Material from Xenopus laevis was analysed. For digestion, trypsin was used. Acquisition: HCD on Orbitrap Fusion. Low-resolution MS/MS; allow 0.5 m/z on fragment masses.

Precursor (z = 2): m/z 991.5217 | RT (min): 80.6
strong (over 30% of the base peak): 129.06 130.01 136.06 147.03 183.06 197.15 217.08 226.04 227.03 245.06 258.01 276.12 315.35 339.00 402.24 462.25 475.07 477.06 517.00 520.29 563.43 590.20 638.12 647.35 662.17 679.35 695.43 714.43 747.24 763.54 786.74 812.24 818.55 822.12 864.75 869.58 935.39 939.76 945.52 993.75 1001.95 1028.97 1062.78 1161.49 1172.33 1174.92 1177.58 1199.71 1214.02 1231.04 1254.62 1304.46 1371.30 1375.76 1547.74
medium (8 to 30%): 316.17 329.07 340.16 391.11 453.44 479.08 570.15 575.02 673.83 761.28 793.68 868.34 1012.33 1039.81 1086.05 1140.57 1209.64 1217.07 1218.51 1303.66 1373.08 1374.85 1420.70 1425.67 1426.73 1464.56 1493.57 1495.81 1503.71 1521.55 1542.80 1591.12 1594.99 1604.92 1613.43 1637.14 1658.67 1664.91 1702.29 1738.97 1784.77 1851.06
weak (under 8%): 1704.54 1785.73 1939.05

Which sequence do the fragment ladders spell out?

Precursor: m/z 991.5217; charge: 2+; neutral mass: 1981.029 Da.

Series: y; read from: C-terminus; start: water plus a proton (19.018):
y1 147.03: +128.01 = K/Q
y2 276.12: +129.09 = E
y3 462.25: +186.13 = W
y4 575.02: +112.77 = L/I
y5 662.17: +87.15 = S
y6 761.28: +99.11 = V
y8 945.52: +184.24 = a mass that would fit A + L/I, or P + S
y10 1174.92: +229.40 = a mass that would fit D + N, or K/Q + T
y11 1303.66: +128.74 = E
y12 1374.85: +71.19 = A
y(n) 1851.06: +476.21 = a gap, not read here
The whole peptide (MH+) lies 130.98 above the last y ion, matching M

b series, read from the N-terminus, starting from a proton (1.007):
b2 245.06: +244.05 = a mass that would fit D + E, or F + P, or L/I + M, or M(+15.99) + P
b(n) 479.08: +234.02 = a gap, not read here
b(n) 679.35: +200.27 = a mass that would fit A + E, or C + P, or L/I + S, or T + V

From b 245.06, y 1851.06 and the neutral mass: 113.08 = L/I
From b 479.08, y 1374.85 and the neutral mass: 129.11 = E

Reading, N- to C-terminus: ML<gap 234.02>EAE<gap 229.40><gap 184.24>VSLWE(K/Q) (unresolved stretches are given as masses). L stands for leucine or isoleucine, which have the same mass.

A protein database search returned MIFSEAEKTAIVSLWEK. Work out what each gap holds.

Gap 234.02 -> FS (234.100)
Gap 229.40 -> KT (229.143)
Gap 184.24 -> AI (184.121)
Calculated mass 1981.023 Da; observed 1981.029 Da.

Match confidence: very high, 99%
Peaks accounted for: {"y1-H2O+": 129.06, "y1+": 147.03, "a2+": 217.08, "b2+": 245.06, "y2+": 276.12, "y3+": 462.25, "b4+": 479.08, "y4+": 575.02, "b5-H2O+": 590.20, "y5+": 662.17, "b6+": 679.35, "y6+": 761.28, "y15++": 869.58, "y8+": 945.52, "y10+": 1174.92, "y11+": 1303.66, "y12+": 1374.85, "y13+ or b14-NH3+": 1503.71, "y16+": 1851.06}